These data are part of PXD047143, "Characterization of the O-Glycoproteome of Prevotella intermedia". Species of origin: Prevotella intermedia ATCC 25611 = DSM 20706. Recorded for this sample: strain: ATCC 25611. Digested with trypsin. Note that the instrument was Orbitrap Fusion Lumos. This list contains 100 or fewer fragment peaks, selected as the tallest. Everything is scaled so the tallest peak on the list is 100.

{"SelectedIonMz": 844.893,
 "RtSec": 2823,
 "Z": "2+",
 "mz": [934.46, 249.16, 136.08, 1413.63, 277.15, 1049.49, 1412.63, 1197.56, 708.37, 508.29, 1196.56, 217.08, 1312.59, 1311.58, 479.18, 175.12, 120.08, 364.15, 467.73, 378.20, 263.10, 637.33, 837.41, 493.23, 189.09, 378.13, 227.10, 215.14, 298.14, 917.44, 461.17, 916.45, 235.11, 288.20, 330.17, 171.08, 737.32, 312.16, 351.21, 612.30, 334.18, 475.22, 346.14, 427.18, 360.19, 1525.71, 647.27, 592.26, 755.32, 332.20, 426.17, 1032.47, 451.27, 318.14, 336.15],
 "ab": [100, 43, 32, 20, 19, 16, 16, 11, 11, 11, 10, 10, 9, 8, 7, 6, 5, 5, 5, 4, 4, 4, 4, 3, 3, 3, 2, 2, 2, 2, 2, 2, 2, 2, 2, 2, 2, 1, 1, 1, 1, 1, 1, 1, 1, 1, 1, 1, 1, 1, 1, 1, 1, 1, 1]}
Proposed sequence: YLTDFDPEAEGYLR (0.99)
Intensity explained: 97% | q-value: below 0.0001 | Neutral mass: 1687.771 Da
Fragment matches: 120.08: imm F, 136.08: imm Y, 175.12: y1, 189.09: internal-TD-CO, 215.14: internal-LT, 217.08: internal-TD, 227.10: internal-PE, 235.11: internal-DF-CO, 249.16: a2, 263.10: internal-DF, 277.15: b2, 288.20: y2, 298.14: internal-PEA, 312.16: internal-LTD-H2O, 330.17: internal-LTD, 334.18: internal-GYL, 346.14: internal-TDF-H2O, 360.19: b3-H2O, 364.15: internal-TDF, 378.13: internal-DFD, 378.20: b3, 427.18: internal-PEAE, 451.27: y3, 467.73: y8(2+), 475.22: b4-H2O, 479.18: internal-TDFD, 493.23: b4, 508.29: y4, 637.33: y5, 647.27: internal-PEAEGY, 708.37: y6, 737.32: b6-H2O, 755.32: b6, 837.41: y7, 916.45: y8-H2O, 917.44: y8-NH3, 934.46: y8, 1032.47: y9-NH3, 1049.49: y9, 1196.56: y10, 1197.56: y10+i, 1311.58: y11, 1312.59: y11+i, 1412.63: y12, 1413.63: y12+i, 1525.71: y13